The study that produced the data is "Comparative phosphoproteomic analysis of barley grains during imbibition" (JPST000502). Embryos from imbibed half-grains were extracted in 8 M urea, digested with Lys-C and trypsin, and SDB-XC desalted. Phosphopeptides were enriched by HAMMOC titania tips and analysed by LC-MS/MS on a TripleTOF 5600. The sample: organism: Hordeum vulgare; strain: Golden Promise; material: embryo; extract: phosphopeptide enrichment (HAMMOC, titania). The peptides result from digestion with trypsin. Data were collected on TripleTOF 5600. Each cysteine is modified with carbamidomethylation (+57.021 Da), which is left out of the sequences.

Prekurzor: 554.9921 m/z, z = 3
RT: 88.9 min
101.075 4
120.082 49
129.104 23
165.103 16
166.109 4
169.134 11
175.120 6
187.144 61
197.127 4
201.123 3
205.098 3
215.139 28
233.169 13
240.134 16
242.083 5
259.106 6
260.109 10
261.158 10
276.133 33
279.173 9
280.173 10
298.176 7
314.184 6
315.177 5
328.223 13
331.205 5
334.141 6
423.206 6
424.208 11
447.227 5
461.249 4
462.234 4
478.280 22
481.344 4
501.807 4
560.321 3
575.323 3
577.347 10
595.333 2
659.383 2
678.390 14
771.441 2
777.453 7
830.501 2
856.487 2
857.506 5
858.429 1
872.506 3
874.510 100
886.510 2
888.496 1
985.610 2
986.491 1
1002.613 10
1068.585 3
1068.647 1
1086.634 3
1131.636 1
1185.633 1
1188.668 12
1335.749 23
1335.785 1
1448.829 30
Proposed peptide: TLLFGEKPVTVFGVR 0.99
Mods: none | Precursor mass error: +2.4 ppm | Matched intensity: 69% | Cleavages seen: 12 of 14 | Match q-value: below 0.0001 | Measured neutral mass: 1661.954 Da | Order taken from the database: T1-L2, G13-V14
Ions assigned: 120.082 is imm. F, 166.109 is y3^2, 175.120 is y1, 187.144 is a2, 197.127 is b2-H2O, 201.123 is internal VT, 205.098 is internal FG, 215.139 is b2, 261.158 is internal LF, 298.176 is internal PVT, 314.184 is y3-NH3, 328.223 is b3, 331.205 is y3, 334.141 is internal FGE, 447.227 is internal LFGE, 461.249 is y4-NH3, 462.234 is internal FGEK, 478.280 is y4, 501.807 is y9^2, 560.321 is y5-NH3, 577.347 is y5, 678.390 is y6, 771.441 is b7-H2O, 777.453 is y7, 856.487 is y8-H2O, 874.510 is y8, 886.510 is b8, 1002.613 is y9, 1086.634 is b10, 1131.636 is y10, 1188.668 is y11, 1335.749 is y12, 1448.829 is y13